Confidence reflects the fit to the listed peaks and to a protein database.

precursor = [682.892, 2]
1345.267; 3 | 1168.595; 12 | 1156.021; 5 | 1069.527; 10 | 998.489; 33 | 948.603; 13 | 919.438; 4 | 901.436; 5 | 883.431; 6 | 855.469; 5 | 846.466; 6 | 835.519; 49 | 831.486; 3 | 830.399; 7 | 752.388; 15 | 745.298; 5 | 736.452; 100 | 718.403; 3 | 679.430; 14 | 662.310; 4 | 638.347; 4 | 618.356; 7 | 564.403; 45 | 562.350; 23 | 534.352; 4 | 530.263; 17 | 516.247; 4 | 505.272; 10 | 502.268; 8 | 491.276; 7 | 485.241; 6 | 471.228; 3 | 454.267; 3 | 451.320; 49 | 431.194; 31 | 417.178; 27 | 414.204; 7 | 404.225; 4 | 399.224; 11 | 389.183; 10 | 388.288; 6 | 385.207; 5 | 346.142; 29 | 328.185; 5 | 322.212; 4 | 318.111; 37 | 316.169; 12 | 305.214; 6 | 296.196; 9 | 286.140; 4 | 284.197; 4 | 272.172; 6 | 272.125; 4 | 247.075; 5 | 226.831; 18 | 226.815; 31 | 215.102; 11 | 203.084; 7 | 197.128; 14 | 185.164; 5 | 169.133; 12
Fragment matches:
y1 451.32
y2 564.40
y3 679.43
y4 736.45
y5 835.52
y6 948.60
b2 215.10
b3 346.14
b4 417.18
b5 530.26
a4 389.18
a5 502.27
internal-MA 203.08
internal-DM 247.08
internal-VGD 272.13
internal-ALV 284.20
internal-GDI 286.14
internal-MAL 316.17
internal-DMA 318.11
internal-LVGD 385.21
internal-DMAL 431.19
intact tag 305.21
Best candidate: VDMALVGDIK[+304.2071] (very high)
PTMs: a TMTpro tag on K10; Chemical formula: C54[13C]7H106N12[15N]2O18S; Share of listed intensity explained: 60%

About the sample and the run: Proteins were proteolysed with trypsin. Mass spectrometer used: Orbitrap Fusion Lumos.